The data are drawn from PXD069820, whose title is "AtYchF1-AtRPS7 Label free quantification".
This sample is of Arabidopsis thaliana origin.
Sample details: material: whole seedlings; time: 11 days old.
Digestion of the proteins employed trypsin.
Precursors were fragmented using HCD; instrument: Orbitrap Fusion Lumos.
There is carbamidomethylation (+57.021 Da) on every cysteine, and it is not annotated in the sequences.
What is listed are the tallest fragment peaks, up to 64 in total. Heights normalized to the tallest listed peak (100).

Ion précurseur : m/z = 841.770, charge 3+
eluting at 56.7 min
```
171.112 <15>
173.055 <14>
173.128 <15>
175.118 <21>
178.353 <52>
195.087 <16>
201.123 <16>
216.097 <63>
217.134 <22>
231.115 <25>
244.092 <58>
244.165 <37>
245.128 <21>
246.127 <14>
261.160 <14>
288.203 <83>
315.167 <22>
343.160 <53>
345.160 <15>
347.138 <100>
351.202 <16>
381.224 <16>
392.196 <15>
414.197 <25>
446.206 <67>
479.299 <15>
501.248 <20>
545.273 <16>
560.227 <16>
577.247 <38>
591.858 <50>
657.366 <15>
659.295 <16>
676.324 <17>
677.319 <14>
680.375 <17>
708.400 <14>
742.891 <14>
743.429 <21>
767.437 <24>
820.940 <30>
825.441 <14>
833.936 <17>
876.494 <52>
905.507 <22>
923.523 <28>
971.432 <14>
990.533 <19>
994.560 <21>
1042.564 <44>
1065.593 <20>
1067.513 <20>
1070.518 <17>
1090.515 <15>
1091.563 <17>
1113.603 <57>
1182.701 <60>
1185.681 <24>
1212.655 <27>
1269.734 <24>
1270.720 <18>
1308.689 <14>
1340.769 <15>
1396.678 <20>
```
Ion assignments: nothing assigned
Suggested sequence: unassigned
Measured neutral mass: 2522.288 Da